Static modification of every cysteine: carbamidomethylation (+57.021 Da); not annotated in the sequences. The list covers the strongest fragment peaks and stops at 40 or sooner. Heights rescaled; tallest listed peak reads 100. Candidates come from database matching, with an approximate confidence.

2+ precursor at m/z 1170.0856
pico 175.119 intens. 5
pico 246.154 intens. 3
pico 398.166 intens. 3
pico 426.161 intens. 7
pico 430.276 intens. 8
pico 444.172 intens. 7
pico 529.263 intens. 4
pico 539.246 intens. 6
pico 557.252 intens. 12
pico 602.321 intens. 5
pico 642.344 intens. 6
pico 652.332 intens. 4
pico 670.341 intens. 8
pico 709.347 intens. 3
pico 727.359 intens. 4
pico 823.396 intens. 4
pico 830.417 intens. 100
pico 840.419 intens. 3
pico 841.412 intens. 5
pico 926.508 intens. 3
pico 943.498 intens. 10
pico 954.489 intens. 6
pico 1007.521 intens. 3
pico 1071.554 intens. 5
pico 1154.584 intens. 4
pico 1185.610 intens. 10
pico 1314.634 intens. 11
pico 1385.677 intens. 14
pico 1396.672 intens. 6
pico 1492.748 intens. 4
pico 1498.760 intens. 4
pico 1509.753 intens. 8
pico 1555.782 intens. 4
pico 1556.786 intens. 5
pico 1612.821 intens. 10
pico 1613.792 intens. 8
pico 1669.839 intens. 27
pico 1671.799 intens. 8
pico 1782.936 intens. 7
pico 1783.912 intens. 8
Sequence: N[+0.9840]GVGDLLGGGLAENQIPMGDALAR (prob. 98%)
Modifications: deamidation on N1
Molecular formula: C98H163N29O35S
Calculated mass: 2338.1587 Da
Mass error: -0.9 ppm
Explained intensity: 91%
Bonds covered: 16 of 23
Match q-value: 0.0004
Precursor neutral mass: 2338.157 Da
Assignments: 830.417 -> y8; 1669.839 -> y17; 1385.677 -> y13; 557.252 -> b6; 1314.634 -> y12; 943.498 -> y9; 1612.821 -> y16; 1185.610 -> y11; 670.341 -> b7; 430.276 -> y4; 1509.753 -> b16; 426.161 -> b5-H2O; 444.172 -> b5; 1782.936 -> y18; 539.246 -> b6-H2O; 642.344 -> a7; 1396.672 -> b15; 954.489 -> b11; 1556.786 -> y15 M+1; 175.119 -> y1; 841.412 -> b10; 602.321 -> y6; 1071.554 -> y10; 1498.760 -> y14; 1555.782 -> y15; 823.396 -> b10-H2O; 1492.748 -> b16-NH3; 652.332 -> b7-H2O; 1154.584 -> b13; 727.359 -> b8; 529.263 -> a6; 246.154 -> y2; 709.347 -> b8-H2O; 1007.521 -> b12-H2O

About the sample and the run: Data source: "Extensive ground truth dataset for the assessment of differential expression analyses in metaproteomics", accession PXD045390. For digestion, trypsin was used. Instrument used: Orbitrap Exploris 480. Fragmentation used: HCD.